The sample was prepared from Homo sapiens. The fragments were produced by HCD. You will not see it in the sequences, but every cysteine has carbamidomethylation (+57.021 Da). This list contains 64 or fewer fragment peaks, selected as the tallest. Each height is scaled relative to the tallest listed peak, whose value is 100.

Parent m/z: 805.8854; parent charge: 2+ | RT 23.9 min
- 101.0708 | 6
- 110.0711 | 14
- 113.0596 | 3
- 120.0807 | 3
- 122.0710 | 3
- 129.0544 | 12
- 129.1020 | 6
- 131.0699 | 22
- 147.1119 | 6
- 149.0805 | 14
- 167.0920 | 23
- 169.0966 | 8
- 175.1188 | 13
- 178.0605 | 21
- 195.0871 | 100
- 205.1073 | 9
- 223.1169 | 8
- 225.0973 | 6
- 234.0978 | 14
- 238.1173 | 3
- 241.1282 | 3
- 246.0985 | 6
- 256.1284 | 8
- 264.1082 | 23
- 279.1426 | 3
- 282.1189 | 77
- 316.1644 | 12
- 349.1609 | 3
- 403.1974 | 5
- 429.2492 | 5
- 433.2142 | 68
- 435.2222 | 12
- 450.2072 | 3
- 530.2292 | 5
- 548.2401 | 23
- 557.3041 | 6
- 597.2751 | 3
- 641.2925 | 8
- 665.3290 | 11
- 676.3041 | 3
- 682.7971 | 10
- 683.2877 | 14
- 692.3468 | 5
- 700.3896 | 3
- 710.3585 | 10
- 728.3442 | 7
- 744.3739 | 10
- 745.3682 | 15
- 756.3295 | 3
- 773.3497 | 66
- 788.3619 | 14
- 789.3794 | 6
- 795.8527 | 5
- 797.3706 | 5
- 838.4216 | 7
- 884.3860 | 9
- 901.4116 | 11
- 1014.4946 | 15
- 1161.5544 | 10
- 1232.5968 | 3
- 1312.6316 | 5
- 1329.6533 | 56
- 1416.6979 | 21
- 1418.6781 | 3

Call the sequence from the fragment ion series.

The precursor m/z of 805.8854 at charge 2+ translates to a neutral mass of 1609.756 Da.

The y-ion series, read from the C-terminus, with a start of 19.018 (water plus a proton):
y1 175.1188: +156.1010 = R
y(n) 433.2142: +258.0954 = tentatively E + E
y(n) 548.2401: +115.0259 = tentatively D
y(n) 676.3041: +128.0640 = Q
y(n) 773.3497: +97.0456 = P
y(n) 901.4116: +128.0619 = Q
y(n) 1014.4946: +113.0830 = L/I
y(n) 1161.5544: +147.0598 = F
y(n) 1232.5968: +71.0424 = A
y(n) 1329.6533: +97.0565 = P
y(n) 1416.6979: +87.0446 = S
Subtract the last y ion from the whole peptide (MH+): 194.07 = tentatively G + H, order unknown

b series from the N-terminal end, starting value H+ (1.007):
b2 195.0871: +194.0798 = tentatively G + H, order unknown
b3 282.1189: +87.0318 = S
b5 450.2072: +168.0883 = tentatively A + P, order unknown
b6 597.2751: +147.0679 = F
b7 710.3585: +113.0834 = L/I
b8 838.4216: +128.0631 = Q

Reading, N- to C-terminus: {194.0798}SPAFLQPQ{115.0259}{258.0954}R (unresolved stretches are given as masses). Each L may be isoleucine.

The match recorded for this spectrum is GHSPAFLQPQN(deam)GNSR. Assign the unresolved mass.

194.0798: GH, 194.080 by calculation
115.0259: N(deam), 115.027 by calculation
258.0954: GNS, 258.096 by calculation
Total: 1609.760 Da calculated, 1609.756 Da from the precursor.

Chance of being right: 99%
Ions assigned: 101.0708 [imm. Q]; 110.0711 [imm. H]; 120.0807 [imm. F]; 167.0920 [a2]; 169.0966 [int. PA]; 175.1188 [y1]; 195.0871 [b2]; 225.0973 [int. HS]; 238.1173 [int. SPA-H2O]; 256.1284 [int. SPA]; 264.1082 [b3-H2O]; 282.1189 [b3]; 316.1644 [int. PAF]; 403.1974 [int. SPAF]; 429.2492 [int. PAFL]; 433.2142 [y4]; 450.2072 [b5]; 530.2292 [y5-H2O]; 548.2401 [y5]; 557.3041 [int. PAFLQ]; 597.2751 [b6]; 665.3290 [y12++]; 676.3041 [y6]; 692.3468 [b7-H2O]; 710.3585 [b7]; 756.3295 [y7-NH3]; 773.3497 [y7]; 797.3706 [parent-NH3++]; 838.4216 [b8]; 884.3860 [y8-NH3]; 901.4116 [y8]; 1014.4946 [y9]; 1161.5544 [y10]; 1232.5968 [y11]; 1312.6316 [y12-NH3]; 1329.6533 [y12]; 1416.6979 [y13]